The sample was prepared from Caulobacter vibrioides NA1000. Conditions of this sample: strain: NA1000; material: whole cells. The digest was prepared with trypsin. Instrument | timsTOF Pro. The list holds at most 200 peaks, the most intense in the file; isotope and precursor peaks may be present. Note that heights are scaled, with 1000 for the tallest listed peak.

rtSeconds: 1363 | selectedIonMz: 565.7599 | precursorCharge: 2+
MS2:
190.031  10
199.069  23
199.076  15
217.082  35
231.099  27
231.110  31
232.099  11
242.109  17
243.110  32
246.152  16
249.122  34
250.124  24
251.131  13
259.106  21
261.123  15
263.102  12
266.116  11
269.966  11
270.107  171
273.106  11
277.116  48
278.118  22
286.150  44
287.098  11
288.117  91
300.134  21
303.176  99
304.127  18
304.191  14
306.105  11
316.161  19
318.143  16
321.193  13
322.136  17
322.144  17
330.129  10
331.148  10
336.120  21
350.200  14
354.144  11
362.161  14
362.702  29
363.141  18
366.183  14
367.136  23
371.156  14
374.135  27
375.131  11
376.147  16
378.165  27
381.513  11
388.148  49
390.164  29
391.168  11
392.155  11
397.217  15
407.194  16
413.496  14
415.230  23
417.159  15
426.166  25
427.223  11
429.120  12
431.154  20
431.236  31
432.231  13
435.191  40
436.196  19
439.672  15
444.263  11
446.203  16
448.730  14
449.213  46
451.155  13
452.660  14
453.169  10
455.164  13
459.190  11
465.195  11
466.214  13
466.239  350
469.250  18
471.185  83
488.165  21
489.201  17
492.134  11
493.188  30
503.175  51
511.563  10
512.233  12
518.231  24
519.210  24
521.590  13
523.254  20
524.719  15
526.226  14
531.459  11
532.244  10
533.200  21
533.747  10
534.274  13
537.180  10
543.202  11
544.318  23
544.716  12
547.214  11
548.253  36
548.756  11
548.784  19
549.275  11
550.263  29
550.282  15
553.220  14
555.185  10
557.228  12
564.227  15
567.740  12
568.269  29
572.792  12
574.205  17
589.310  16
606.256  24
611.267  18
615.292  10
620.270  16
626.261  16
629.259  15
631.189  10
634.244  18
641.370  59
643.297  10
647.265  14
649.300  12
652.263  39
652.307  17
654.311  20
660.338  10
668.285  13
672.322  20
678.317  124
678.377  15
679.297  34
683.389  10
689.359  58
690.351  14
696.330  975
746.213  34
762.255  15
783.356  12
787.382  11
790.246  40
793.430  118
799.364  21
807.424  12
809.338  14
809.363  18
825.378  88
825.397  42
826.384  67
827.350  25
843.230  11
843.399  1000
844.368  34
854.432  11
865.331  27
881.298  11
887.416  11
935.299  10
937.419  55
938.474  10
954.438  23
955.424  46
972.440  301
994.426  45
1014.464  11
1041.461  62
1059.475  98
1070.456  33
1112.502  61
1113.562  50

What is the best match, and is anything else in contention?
{"ASEFETYGAR": 0.99}

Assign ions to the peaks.
int(SE-H2O) at 199.069, int(SE) at 217.082, int(ET) at 231.099, y2 at 246.152, int(EF-CO) at 249.122, int(EF-H2O) at 259.106, b3-H2O at 270.107, int(EF) at 277.116, y3-NH3 at 286.150, b3 at 288.117, y3 at 303.176, int(FET) at 378.165, a4 at 407.194, b4 at 435.191, b4 13C at 436.196, y4-NH3 at 449.213, y4 at 466.239, int(SEFE) at 493.188, y5-H2O at 549.275, y5-NH3 at 550.263, b6-H2O at 647.265, y6-H2O at 678.317, y6-NH3 at 679.297, y6 at 696.330, y7-H2O at 825.397, y7 at 843.399, y8-H2O at 954.438, y8-NH3 at 955.424, y8 at 972.440, y9-H2O at 1041.461, y9 at 1059.475

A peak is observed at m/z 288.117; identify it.
What appears at m/z 288.117 is b3, namely the first 3 residues (ASE), charge 1+.

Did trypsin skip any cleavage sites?
There are none.